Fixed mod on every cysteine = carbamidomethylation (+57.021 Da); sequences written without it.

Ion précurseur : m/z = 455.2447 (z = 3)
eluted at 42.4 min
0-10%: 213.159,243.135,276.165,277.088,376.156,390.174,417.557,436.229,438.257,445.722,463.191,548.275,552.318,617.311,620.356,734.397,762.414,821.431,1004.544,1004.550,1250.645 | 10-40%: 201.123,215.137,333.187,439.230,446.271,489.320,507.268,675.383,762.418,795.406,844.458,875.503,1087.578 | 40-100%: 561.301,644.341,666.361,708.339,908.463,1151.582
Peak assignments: 213.159: b2 | 417.557: y11(3+) | 438.257: y8(2+) | 489.320: y4 | 617.311: y11-NH3(2+) | 675.383: y6 | 762.414: y7 | 875.503: y8 | 1004.544: y9 | 1087.578: y10-CH4SO | 1151.582: y10 | 1250.645: y11
Peptide: LVM[+15.9949]ELSGESVKR
Reliability: 99%
Modified residues: oxidation on M3; Formula: C57H102N16O20S; Monoisotopic mass: 1362.7177 Da; Precursor mass error: -4.0 ppm; Matched intensity: 20%; Bonds covered: 7 of 11; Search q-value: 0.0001; Measured neutral mass: 1362.712 Da; Order taken from the database: G7-E8, S9-R12

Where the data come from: Source species: Xenopus laevis. Proteins were digested with trypsin. Acquired on TripleTOF 4600.